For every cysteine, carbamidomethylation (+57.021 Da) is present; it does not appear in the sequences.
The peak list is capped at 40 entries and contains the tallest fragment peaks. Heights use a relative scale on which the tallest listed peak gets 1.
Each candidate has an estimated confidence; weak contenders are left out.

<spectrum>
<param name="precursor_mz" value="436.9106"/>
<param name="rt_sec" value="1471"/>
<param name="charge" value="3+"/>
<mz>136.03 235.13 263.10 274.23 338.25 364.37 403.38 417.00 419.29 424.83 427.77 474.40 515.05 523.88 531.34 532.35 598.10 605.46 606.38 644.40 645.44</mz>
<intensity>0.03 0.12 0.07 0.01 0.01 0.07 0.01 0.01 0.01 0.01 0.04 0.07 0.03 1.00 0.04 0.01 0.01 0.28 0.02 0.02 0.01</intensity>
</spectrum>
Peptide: VYVNKVEQTTK (secure, 99%)
Modifications: none; Formula: C58H97N15O19; Explained intensity: 85%; Bonds covered: 4 of 10; Protein: Transcription termination/antitermination protein NusA (nusA, A0A0H3K8E2); Position in protein: 181-191; Order not shown by the fragments: N4-T9, T10-K11
Fragment annotation: imm(Y) = 136.03 | a2 = 235.13 | b2 = 263.10 | y8^2 = 474.40 | y9^2 = 523.88 | b9^2 = 531.34 | y10^2 = 605.46

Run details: Sample species: Staphylococcus aureus subsp. aureus str. Newman. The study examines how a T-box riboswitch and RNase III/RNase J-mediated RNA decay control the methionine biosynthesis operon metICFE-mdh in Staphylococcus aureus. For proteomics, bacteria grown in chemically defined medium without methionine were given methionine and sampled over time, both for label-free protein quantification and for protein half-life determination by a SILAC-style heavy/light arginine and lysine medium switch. enzyme=trypsin. The technique used to fragment the peptides was CID. MS2 resolution: low (0.5 m/z tolerance).